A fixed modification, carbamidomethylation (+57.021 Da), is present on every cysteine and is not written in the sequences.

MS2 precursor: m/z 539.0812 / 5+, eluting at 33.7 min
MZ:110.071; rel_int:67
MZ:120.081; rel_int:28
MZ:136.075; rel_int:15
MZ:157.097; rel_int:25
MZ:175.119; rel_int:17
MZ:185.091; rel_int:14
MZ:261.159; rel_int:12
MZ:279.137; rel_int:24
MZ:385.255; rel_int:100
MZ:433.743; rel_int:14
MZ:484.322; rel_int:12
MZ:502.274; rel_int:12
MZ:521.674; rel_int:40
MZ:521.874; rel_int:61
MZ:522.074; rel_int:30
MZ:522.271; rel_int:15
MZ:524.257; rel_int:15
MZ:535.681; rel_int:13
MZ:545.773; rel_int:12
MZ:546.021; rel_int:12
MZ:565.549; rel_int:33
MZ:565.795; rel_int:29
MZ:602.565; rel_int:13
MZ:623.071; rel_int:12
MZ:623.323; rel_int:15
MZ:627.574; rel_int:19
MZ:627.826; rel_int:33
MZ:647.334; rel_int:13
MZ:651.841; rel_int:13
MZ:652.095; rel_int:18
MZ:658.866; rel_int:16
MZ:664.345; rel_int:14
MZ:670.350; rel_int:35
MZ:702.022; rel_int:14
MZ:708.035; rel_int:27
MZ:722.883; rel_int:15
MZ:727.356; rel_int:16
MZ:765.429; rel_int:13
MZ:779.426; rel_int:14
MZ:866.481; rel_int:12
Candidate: SPTFHLGDAAHLQAEIHTGSHVPLR 0.99
Molecular formula: C119H183N37O35; Mass error: +0.7 ppm; Intensity explained: 60%; Cleavages seen: 12 of 24; Precursor neutral mass: 2690.370 Da; Residues whose order the peaks leave open: T3-H5, G7-H11, Q13-I16, G19-H21, P23-L24
Marked peaks:
MZ:110.071; rel_int:67; ann:Imm-H
MZ:120.081; rel_int:28; ann:Imm-F
MZ:136.075; rel_int:15; ann:?
MZ:157.097; rel_int:25; ann:a2
MZ:175.119; rel_int:17; ann:y1
MZ:185.091; rel_int:14; ann:b2
MZ:261.159; rel_int:12; ann:?
MZ:279.137; rel_int:24; ann:?
MZ:385.255; rel_int:100; ann:y3
MZ:433.743; rel_int:14; ann:y8 2+
MZ:484.322; rel_int:12; ann:y4
MZ:502.274; rel_int:12; ann:y9 2+
MZ:521.674; rel_int:40; ann:y24 5+
MZ:521.874; rel_int:61; ann:y24 5+ isotope
MZ:522.074; rel_int:30; ann:y24 5+ 2nd isotope
MZ:522.271; rel_int:15; ann:y24 5+ 3rd isotope
MZ:524.257; rel_int:15; ann:?
MZ:535.681; rel_int:13; ann:?
MZ:545.773; rel_int:12; ann:?
MZ:546.021; rel_int:12; ann:?
MZ:565.549; rel_int:33; ann:?
MZ:565.795; rel_int:29; ann:?
MZ:602.565; rel_int:13; ann:?
MZ:623.071; rel_int:12; ann:?
MZ:623.323; rel_int:15; ann:?
MZ:627.574; rel_int:19; ann:?
MZ:627.826; rel_int:33; ann:?
MZ:647.334; rel_int:13; ann:?
MZ:651.841; rel_int:13; ann:?
MZ:652.095; rel_int:18; ann:?
MZ:658.866; rel_int:16; ann:?
MZ:664.345; rel_int:14; ann:?
MZ:670.350; rel_int:35; ann:y19 3+
MZ:702.022; rel_int:14; ann:?
MZ:708.035; rel_int:27; ann:y20 3+
MZ:722.883; rel_int:15; ann:y13 2+
MZ:727.356; rel_int:16; ann:?
MZ:765.429; rel_int:13; ann:y7
MZ:779.426; rel_int:14; ann:y14 2+
MZ:866.481; rel_int:12; ann:y8

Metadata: Conditions of this sample: run type: standard; material: synthetic tryptic peptide pool. Instrument: Orbitrap Fusion ETD; fragmentation: HCD. The sample consists of synthetic peptides.